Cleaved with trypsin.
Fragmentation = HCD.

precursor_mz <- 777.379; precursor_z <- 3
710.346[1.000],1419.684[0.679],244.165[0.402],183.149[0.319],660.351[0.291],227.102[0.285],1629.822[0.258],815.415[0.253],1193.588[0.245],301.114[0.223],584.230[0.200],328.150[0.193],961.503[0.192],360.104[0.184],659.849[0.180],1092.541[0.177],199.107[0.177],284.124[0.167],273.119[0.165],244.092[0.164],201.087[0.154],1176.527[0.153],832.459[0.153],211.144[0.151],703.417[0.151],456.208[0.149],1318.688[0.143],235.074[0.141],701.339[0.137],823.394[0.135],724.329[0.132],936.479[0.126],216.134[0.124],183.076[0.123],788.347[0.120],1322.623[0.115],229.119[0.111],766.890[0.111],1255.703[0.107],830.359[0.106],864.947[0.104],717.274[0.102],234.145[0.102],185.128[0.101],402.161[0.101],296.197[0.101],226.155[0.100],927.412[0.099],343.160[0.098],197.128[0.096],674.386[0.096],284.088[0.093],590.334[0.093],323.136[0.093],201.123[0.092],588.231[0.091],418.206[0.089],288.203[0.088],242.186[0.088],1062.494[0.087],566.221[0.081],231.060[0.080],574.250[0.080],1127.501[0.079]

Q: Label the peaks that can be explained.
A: 244.165: y2; 590.334: y5; 703.417: y6; 832.459: y7; 961.503: y8; 1092.541: y9; 1193.588: y10; 1322.623: y11; 1419.684: y12; 710.346: y12 2+; 766.890: y13 2+; 1629.822: y14; 815.415: y14 2+; 864.947: y15 2+; 201.087: b2; 226.155: y2-H2O; 701.339: y12-H2O 2+; 183.076: b2-H2O; 284.124: b3-H2O; 584.230: b6-H2O; 183.149: int. PL-CO; 197.128: int. VP; 199.107: int. PE-CO; 201.123: int. EV-CO; 211.144: int. PL; 216.134: int. SK; 227.102: int. PE; 229.119: int. EV; 244.092: int. NE; 273.119: int. TGN; 301.114: int. GNE; 328.150: int. PET; 343.160: int. NEV; 402.161: int. TGNE; 588.231: int. PETME; 717.274: int. PETMEE

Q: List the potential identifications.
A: EATGNEVPLPETMEEIMSKPK
Confidence: very high

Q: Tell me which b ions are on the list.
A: b2.

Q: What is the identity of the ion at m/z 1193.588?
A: The peak at m/z 1193.588 is y10: the last 10 residues (TMEEIMSKPK), charge 1+.

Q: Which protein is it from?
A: Threonine synthase (thrC, Q8KAW6), residues 397 to 417.